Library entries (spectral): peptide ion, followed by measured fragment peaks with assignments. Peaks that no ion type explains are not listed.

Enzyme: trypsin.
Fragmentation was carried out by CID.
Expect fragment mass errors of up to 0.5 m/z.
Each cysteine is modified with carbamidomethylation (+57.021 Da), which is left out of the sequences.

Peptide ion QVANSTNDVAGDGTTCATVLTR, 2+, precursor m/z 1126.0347
389.2=48 y3
589.3=24 y5
660.3=18 y6
813.2=28 b8-NH3
820.3=29 y7
830.4=19 b8
912.3=34 b9-NH3
921.3=31 y8
922.3=21 y8 isotope
929.4=17 b9
983.4=25 b10-NH3
1012.5=25 y20 2+
1022.4=17 y9
1079.4=67 y10
1172.5=30 b12
1251.4=72 y12
1252.5=61 y12 isotope
1322.5=100 y13
1323.5=59 y13 isotope
1421.5=23 y14
Conf.: very strong, 99%